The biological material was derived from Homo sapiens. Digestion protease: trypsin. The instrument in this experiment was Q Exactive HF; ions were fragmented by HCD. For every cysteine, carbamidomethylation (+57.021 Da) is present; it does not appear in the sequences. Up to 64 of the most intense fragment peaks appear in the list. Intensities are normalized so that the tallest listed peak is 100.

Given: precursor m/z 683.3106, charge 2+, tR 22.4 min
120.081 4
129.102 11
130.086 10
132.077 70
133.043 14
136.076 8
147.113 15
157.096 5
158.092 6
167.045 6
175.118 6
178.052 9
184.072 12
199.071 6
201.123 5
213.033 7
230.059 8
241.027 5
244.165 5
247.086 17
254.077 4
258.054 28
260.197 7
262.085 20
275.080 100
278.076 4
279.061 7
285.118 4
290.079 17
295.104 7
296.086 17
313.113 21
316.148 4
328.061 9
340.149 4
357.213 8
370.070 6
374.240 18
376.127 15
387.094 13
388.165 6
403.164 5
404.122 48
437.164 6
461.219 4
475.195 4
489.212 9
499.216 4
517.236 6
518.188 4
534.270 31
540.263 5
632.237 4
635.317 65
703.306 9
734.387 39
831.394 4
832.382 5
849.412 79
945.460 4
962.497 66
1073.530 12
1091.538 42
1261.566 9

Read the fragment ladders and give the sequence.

The precursor ion (m/z 683.3106, charge 2+) has a neutral mass of 1364.607 Da.

Starting from water plus a proton (19.018), the y series reads from the C-terminus:
y1 147.113: +128.095 = K
y2 260.197: +113.084 = L/I
y3 374.240: +114.043 = N
y4 534.270: +160.030 = C(+57.02)
y5 635.317: +101.047 = T
y6 734.387: +99.070 = V
y7 849.412: +115.025 = D
y8 962.497: +113.085 = L/I
y9 1091.538: +129.041 = E
Mass difference, last y ion to MH+: 274.08 = possibly C(+57.02) + N

b series, reading in from the N-terminus, initial value a proton (1.007):
b2 275.080: +274.073 = possibly C(+57.02) + N
b3 404.122: +129.042 = E
b5 632.237: +228.115 = possibly D + L/I, or E + V

That gives <274.073>ELDVTCNLK; these steps do not settle the rest. I and L are not distinguished.

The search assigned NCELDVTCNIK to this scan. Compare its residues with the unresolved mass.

NC[Carbamidomethyl] weighs 274.074, for the gap of 274.073.
Its calculated mass is 1364.606 Da, and the precursor gives 1364.607.

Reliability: 99%
Peak identities:
129.102  y1-H2O
130.086  y1-NH3
133.043  immonium C(cam)
147.113  y1
201.123  internal VT
247.086  a2
258.054  b2-NH3
260.197  y2
262.085  internal TC
275.080  b2
290.079  internal CE
316.148  internal DVT
357.213  y3-NH3
374.240  y3
376.127  a3
387.094  b3-NH3
388.165  internal CNI
403.164  internal CEL
404.122  b3
475.195  internal VTCN
489.212  internal TCNI
518.188  internal CELD
534.270  y4
632.237  b5
635.317  y5
734.387  y6
832.382  y7-NH3
849.412  y7
962.497  y8
1073.530  y9-H2O
1091.538  y9